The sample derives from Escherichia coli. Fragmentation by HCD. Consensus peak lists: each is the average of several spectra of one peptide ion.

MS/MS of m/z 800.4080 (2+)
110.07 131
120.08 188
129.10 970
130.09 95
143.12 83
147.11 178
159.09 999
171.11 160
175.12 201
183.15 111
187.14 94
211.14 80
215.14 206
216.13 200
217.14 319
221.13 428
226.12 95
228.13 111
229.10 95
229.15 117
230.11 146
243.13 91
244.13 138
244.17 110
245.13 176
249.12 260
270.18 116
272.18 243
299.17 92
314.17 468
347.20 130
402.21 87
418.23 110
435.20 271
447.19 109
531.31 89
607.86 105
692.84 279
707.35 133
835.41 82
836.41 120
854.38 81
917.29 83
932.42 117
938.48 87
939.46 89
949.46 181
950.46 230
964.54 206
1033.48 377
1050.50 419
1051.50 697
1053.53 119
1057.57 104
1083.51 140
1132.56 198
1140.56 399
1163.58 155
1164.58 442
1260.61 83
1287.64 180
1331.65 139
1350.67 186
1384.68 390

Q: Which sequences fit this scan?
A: SKPFSDMYLLAAEK (prob. 99%)

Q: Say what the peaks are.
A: 129.10 (y1-H2O) | 1051.50 (b9-H2O) | 1164.58 (b10-H2O) | 1140.56 (y10) | 1384.68 (y12) | 692.84 (y12^2) | 216.13 (b2) | 120.08 (immonium F) | 1287.64 (y11) | 147.11 (y1) | 1053.53 (y9) | 418.23 (y4) | 447.19 (PFSD internal) | 130.09 (y1-NH3) | 531.31 (y5)

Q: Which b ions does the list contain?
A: b2.

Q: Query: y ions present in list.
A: y1, y4, y5, y9, y10, y11 and y12.

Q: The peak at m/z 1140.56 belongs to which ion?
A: Ion: y10. m/z: 1140.56. Corresponds to the last 10 residues (SDMYLLAAEK), charge 1+.